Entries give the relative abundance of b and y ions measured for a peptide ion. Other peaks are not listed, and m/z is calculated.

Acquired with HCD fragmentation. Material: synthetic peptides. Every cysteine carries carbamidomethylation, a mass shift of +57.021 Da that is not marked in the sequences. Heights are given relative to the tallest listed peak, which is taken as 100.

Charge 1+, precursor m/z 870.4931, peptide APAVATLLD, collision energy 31
339.203,100 "b4";
240.134,42 "b3";
410.240,35 "b5";
511.287,31 "b6";
169.097,28 "b2";
624.372,25 "b7";
737.456,10 "b8";
247.129,9 "y2"

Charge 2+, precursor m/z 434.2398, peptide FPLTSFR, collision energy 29
623.351,100 "y5";
510.267,96 "y4";
360.706,91 "y6^2";
720.404,45 "y6";
245.128,15 "b2";
409.219,15 "y3";
175.119,6 "y1";
322.187,3 "y2";
358.213,2 "b3"

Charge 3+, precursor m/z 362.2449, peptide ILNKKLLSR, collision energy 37
488.319,100 "y4";
616.414,99 "y5";
175.119,62 "y1";
375.235,43 "y3";
744.509,26 "y6";
262.151,23 "y2";
858.552,10 "y7";
429.780,8 "y7^2";
372.758,7 "y6^2";
227.175,6 "b2";
308.711,3 "y5^2";
486.322,3 "y8^2"

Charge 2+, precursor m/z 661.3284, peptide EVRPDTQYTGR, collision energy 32
596.807,100 "y10^2";
597.299,89 "b5";
725.358,42 "y6";
937.437,41 "y8";
385.219,18 "b3";
175.119,9 "y1";
469.222,9 "y8^2";
826.405,8 "b7";
989.469,5 "b8";
1147.538,5 "b10";
547.273,4 "y9^2";
333.188,3 "y3";
496.251,3 "y4";
624.310,3 "y5";
840.385,3 "y7";
1090.516,3 "b9";
229.118,2 "b2";
232.140,2 "y2";
698.347,2 "b6"

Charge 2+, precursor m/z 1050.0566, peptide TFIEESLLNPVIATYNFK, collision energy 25
1052.578,100 "y9";
1166.620,80 "y10";
1279.704,53 "y11";
743.372,34 "y6";
1479.821,20 "y13";
933.493,18 "b8";
672.335,17 "y5";
249.123,16 "b2";
820.409,16 "b7";
856.456,16 "y7";
1392.789,14 "y12";
1047.536,13 "b9";
707.325,12 "b6";
571.287,10 "y4";
1608.863,10 "y14";
620.293,8 "b5";
362.207,7 "b3";
408.224,7 "y3";
491.250,7 "b4";
1737.906,7 "y15";
294.181,4 "y2";
955.525,3 "y8";
1243.657,3 "b11";
1356.741,3 "b12";
147.113,2 "y1";
869.457,2 "y15^2"

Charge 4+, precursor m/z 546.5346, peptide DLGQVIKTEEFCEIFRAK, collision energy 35
229.118,100 "b2";
652.340,85 "y16^3";
521.319,65 "y4";
147.113,63 "y1";
779.390,51 "y12^2";
885.466,45 "y14^2";
634.404,43 "y5";
763.446,40 "y6";
715.343,36 "y11^2";
835.932,33 "y13^2";
462.242,27 "y7^2";
923.477,24 "y7";
535.776,21 "y8^2";
590.647,17 "y14^3";
600.298,13 "y9^2";
374.251,12 "y3";
664.819,11 "y10^2";
218.150,9 "y2";
261.163,9 "y4^2";
286.140,8 "b3";
317.705,8 "y5^2";
513.267,8 "b5";
519.929,8 "y12^3";
382.227,7 "y6^2";
414.198,7 "b4";
557.624,7 "y13^3";
1070.545,5 "y8";
626.351,4 "b6";
212.139,3 "y5^3"

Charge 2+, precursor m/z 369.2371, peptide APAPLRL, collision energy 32
498.340,100 "y4";
569.377,71 "y5";
169.097,40 "b2";
249.674,18 "y4^2";
666.430,17 "y6";
333.719,10 "y6^2";
132.102,8 "y1";
606.372,7 "b6";
401.287,6 "y3";
240.134,4 "b3";
288.203,3 "y2"

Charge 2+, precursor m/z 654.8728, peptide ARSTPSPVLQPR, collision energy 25
893.520,100 "y8";
1081.600,92 "y10";
1037.574,78 "b10";
228.146,51 "b2";
994.568,40 "y9";
272.172,38 "y2";
909.515,35 "b9";
416.225,25 "b4";
796.431,25 "b8";
709.436,21 "y6";
175.119,17 "y1";
315.178,16 "b3";
400.230,14 "y3";
455.261,14 "b9^2";
519.291,14 "b10^2";
619.354,14 "y11^2";
447.264,13 "y8^2";
600.310,13 "b6"

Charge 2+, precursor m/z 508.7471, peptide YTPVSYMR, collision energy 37
556.255,100 "y4";
752.376,89 "y6";
655.323,51 "y5";
175.119,23 "y1";
376.692,14 "y6^2";
265.118,9 "b2";
469.223,7 "y3";
306.159,3 "y2";
853.424,3 "y7"

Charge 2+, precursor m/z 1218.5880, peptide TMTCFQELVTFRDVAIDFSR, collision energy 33
409.219,100 "y3";
807.436,30 "y7";
769.920,20 "y13^2";
175.119,16 "y1";
524.246,12 "y4";
1629.740,11 "b13";
708.367,8 "y6";
972.005,8 "y16^2";
637.330,5 "y5";
922.463,4 "y8";
334.143,3 "b3";
641.242,3 "b5";
262.151,2 "y2"

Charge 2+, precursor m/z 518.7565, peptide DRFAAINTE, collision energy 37
561.278,100 "b5";
674.362,47 "b6";
788.405,45 "b7";
249.108,31 "y2";
148.060,28 "y1";
490.241,17 "b4";
272.135,8 "b2";
419.204,4 "b3";
889.453,2 "b8";
363.151,1 "y3"

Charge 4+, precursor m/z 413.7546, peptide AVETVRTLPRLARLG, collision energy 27
494.635,100 "y13^3";
527.658,31 "y14^3";
451.621,8 "y12^3";
488.632,6 "b13^3";
171.113,3 "b2"